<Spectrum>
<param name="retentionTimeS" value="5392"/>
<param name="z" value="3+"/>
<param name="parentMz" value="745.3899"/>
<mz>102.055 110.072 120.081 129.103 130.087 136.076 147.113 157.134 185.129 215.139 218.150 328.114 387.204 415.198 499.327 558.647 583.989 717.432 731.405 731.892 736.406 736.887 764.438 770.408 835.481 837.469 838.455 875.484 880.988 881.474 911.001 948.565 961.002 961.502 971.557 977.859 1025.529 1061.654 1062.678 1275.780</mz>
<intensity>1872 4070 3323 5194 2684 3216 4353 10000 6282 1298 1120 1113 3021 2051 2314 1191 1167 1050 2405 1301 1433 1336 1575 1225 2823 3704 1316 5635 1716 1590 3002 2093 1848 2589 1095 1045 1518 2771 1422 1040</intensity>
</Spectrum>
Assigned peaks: 102.06: imm(E) | 110.07: imm(H) | 129.10: y1-H2O+ | 130.09: y1-NH3+ | 147.11: y1+ | 157.13: a2+ | 185.13: b2+ | 215.14: int. TI | 218.15: y2+ | 328.11: int. PDD | 499.33: y5+ | 764.44: y7+ | 835.48: y8+ | 837.47: y16++ | 880.99: y17++ | 948.57: y9+ | 961.00: y19++ | 961.50: y19++ isotope | 1025.53: y20++ | 1061.65: y10+ | 1275.78: y12+
Ranked matches:
1) ALEGCSPDDATILLAHQPLAAK	0.99
Precursor error: +3.0 ppm
Share of listed intensity explained: 62%
From protein: Transmembrane protein with metallophosphoesterase domain (Tmppe, D3Z286)

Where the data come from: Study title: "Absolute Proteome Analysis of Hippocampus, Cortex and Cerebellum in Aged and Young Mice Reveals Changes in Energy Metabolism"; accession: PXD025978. The sample comes from Mus musculus. Conditions of this sample: strain: C57BL/10J; extract: SDS lysate, MED FASP LysC and trypsin digest. Protein cleavage by trypsin. Instrument: Q Exactive HF; fragmentation: HCD.